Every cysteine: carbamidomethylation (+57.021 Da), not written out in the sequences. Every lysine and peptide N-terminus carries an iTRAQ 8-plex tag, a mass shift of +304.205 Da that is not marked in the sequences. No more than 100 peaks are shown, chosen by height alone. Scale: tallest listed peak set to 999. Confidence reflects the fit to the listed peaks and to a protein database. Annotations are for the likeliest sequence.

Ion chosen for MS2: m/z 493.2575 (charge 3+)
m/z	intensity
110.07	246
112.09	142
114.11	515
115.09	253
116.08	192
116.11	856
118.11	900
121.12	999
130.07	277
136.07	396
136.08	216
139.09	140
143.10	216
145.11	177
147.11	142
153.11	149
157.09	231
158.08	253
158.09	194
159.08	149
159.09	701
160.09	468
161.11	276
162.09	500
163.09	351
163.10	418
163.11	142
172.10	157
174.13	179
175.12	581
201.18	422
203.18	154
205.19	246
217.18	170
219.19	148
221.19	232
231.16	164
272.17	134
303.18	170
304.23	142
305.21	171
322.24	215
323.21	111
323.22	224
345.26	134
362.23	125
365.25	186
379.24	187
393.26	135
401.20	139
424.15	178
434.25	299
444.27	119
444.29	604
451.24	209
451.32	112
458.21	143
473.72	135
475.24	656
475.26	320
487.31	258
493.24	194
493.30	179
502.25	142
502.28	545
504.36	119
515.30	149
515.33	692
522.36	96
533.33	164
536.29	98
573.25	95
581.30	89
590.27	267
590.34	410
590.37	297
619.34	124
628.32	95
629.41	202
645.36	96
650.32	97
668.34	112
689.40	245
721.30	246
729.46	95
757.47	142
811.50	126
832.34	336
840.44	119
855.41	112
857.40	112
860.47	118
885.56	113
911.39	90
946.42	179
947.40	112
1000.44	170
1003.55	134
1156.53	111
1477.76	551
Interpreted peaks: 112.09: imm R-NH3, 114.11: reporter, 116.11: reporter, 118.11: reporter, 121.12: reporter, 158.09: y(1)-NH3, 159.09: imm W, 175.12: y(1), 231.16: b(1) 2+, 379.24: b(4) 2+, 458.21: y(3)-NH3, 473.72: y(7) 2+, 475.24: y(3), 502.28: b(6) 2+, 504.36: a(2), 515.33: b(2)-NH3, 573.25: y(4)-NH3, 590.27: y(4), 629.41: b(3), 721.30: y(5), 757.47: b(4), 832.34: y(6)-NH3, 946.42: y(7), 1000.44: y(8)-NH3, 1003.55: b(6)
Possible sequences:
  RAPQMDWNR	firm, 99%
PTMs: only the fixed ones | Formula: C56[13C]7H100N21[15N]O17S | Mass error: -3.8 ppm | Share of listed intensity explained: 38% | Organism: Felis catus | Neutral mass: 1476.751 Da

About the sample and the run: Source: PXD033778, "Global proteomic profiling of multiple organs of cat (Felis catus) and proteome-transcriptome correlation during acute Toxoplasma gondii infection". The analysed material came from Felis catus. Sample details: time: 7 days post-infection. Digestion: trypsin. Tandem mass spectra were obtained on TripleTOF 5600.